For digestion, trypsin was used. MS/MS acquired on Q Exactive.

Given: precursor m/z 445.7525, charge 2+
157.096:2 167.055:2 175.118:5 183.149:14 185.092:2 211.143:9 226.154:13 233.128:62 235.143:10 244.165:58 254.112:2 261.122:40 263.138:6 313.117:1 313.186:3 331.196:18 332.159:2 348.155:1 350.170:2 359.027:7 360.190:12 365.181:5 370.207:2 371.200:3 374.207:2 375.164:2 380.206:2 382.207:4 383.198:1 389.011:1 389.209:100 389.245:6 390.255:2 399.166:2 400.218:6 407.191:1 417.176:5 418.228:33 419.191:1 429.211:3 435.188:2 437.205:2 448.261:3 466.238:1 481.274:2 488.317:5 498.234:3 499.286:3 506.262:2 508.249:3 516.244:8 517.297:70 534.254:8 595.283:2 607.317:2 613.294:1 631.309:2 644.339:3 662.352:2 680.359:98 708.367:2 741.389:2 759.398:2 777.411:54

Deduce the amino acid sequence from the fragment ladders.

In neutral form, the 2+ precursor at m/z 445.7525 has a mass of 889.490 Da.

We read the y series from the C-terminus, starting from water plus a proton (19.018):
y2 244.165: +225.147 = maybe K + P; order not shown
y3 331.196: +87.031 = S
y4 418.228: +87.032 = S
y5 517.297: +99.069 = V
y6 680.359: +163.062 = Y
y7 777.411: +97.052 = P
The last y ion falls 113.09 short of MH+, which corresponds to L/I

b ladder (N-terminus first), start = proton (1.007):
b2 211.143: +210.136 = maybe L/I + P; order not shown
b3 374.207: +163.064 = Y

Combined: LPYVSS{225.147}. These steps give only the mass of each gap. I and L are not distinguished.

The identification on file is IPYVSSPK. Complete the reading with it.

225.147 = PK (calculated 225.148)
Whole peptide: calculated 889.491 Da, measured 889.490.

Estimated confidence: 99%
Peak annotations:
244.165,y(2)
331.196,y(3)
418.228,y(4)
517.297,y(5)
680.359,y(6)
777.411,y(7)
389.209,y(7)^2
211.143,b(2)
374.207,b(3)
226.154,y(2)-H2O
313.186,y(3)-H2O
400.218,y(4)-H2O
499.286,y(5)-H2O
662.352,y(6)-H2O
759.398,y(7)-H2O
380.206,y(7)-H2O^2
183.149,a(2)
157.096,int. SP-CO
185.092,int. SP
233.128,int. PY-CO
235.143,int. YV-CO
261.122,int. PY
263.138,int. YV
332.159,int. YVS-H2O
350.170,int. YVS
360.190,int. PYV
437.205,int. YVSS
534.254,int. PYVSS
631.309,int. PYVSSP